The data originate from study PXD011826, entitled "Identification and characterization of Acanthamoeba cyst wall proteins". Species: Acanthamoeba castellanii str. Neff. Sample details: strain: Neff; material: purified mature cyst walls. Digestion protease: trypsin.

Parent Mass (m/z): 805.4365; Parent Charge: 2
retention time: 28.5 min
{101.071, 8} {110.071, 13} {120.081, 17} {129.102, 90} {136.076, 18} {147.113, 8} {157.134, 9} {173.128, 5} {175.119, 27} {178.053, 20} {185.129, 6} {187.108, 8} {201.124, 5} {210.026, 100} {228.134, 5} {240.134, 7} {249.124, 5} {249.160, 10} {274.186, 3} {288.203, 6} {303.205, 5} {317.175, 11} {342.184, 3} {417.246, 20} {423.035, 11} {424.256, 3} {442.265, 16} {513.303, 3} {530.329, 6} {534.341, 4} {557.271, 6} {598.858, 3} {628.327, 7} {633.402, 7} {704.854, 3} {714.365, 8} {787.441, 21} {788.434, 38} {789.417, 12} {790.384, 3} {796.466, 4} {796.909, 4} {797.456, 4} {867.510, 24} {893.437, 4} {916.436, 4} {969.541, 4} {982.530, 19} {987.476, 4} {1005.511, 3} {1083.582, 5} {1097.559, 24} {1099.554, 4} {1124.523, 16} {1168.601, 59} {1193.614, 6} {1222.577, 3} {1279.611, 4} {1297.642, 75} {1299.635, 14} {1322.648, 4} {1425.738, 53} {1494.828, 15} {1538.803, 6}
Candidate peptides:
1. ALKEADDAYVFIVR (confidence 0.99)
Mods: none
Precursor error: +4.5 ppm
Matched intensity: 43%
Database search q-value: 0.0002
Taxon: Acanthamoeba castellanii
Precursor neutral mass: 1608.858 Da
Stretches of unproven order: F11-I12
Matched peaks: 120.081 is immonium F | 136.076 is immonium Y | 157.134 is a2 | 175.119 is y1 | 185.129 is b2 | 274.186 is y2 | 424.256 is b4-H2O | 442.265 is b4 | 513.303 is b5 | 534.341 is y4 | 628.327 is b6 | 633.402 is y5 | 704.854 is y12-NH3++ | 796.466 is y6 | 796.909 is parent-NH3++ | 867.510 is y7 | 982.530 is y8 | 1097.559 is y9 | 1168.601 is y10 | 1279.611 is y11-H2O | 1297.642 is y11 | 1425.738 is y12 | 1538.803 is y13